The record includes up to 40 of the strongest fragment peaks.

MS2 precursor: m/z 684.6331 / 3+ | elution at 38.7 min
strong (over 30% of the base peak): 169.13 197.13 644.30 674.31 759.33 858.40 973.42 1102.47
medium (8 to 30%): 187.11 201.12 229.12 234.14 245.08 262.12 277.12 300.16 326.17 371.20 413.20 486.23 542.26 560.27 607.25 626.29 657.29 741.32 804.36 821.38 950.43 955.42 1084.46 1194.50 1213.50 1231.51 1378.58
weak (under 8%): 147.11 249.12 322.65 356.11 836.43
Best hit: PVESFNFEEDVDGTDHSK
Probability correct: 99%
Mods: none
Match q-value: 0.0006
Protein match: Type VI secretion system contractile sheath large subunit (tssC, Q0JYF9)
Residues: 266-283
Precursor neutral mass: 2050.877 Da
Termini: one end was not made by the enzyme
Order taken from the database: P1-V2, G13-T14
Ion assignments: 147.11 y1, 234.14 y2, 371.20 y3, 486.23 y4, 644.30 y6, 322.65 y6^2, 759.33 y7, 858.40 y8, 973.42 y9, 1102.47 y10, 1231.51 y11, 1378.58 y12, 197.13 b2, 326.17 b3, 413.20 b4, 560.27 b5, 674.31 b6, 821.38 b7, 950.43 b8, 1194.50 b10, 626.29 y6-18, 741.32 y7-18, 1084.46 y10-18, 1213.50 y11-18, 607.25 y11-18^2, 542.26 b5-18, 657.29 b6-17, 804.36 b7-17, 169.13 a2, 201.12 internal VE-28, 229.12 internal VE, 245.08 internal ED, 249.12 internal FE-28, 262.12 internal FN, 277.12 internal FE

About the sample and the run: The sample derives from Cupriavidus necator H16. Sample details: strain: H16 (DSM 428); genome: GCA_000009285.2; material: whole cells; setting: chemostat steady state; medium: minimal medium, ammonium limitation (fructose carbon source); dilution rate: 0.25 per hour. The digesting enzyme was trypsin. Fragment spectra were generated by HCD and measured on Q Exactive HF.